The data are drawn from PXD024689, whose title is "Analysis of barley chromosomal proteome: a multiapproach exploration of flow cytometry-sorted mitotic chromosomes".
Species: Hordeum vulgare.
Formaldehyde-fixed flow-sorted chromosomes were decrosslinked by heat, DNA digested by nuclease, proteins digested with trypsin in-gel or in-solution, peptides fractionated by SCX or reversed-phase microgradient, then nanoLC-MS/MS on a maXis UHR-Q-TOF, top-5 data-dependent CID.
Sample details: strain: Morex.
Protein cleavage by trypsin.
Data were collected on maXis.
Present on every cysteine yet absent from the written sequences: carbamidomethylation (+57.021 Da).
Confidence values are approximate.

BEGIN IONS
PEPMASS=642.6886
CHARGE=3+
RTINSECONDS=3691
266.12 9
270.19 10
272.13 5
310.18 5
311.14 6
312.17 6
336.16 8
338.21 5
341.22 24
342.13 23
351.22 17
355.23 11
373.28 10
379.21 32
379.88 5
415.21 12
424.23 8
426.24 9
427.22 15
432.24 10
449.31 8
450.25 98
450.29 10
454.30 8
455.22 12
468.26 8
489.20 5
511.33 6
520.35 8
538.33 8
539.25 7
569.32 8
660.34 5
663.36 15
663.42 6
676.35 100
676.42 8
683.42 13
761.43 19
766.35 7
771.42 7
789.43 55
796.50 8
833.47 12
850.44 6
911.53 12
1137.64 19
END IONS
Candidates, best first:
- AHGLAPEIPEDLYFLIK: secure, 99%
Mods: none; Molecular formula: C92H140N20O25; Calculated mass: 1925.0299 Da; Explained intensity: 68%; Observed mass: 1925.044 Da; Order not fixed by the main ion series: A1-G3, P6-E7, P9-E10, L15-K17
What each peak is: 266.12: b3, 311.14: internal YF, 342.13: internal PED, 351.22: a4, 373.28: y3, 379.21: b4, 424.23: internal LYF, 432.24: b5-H2O, 450.25: b5, 455.22: internal IPED, 520.35: y4, 539.25: internal DLYF, 569.32: y9++, 676.35: b7, 683.42: y5, 761.43: a8, 771.42: b8-H2O, 789.43: b8, 796.50: y6, 911.53: y7, 1137.64: y9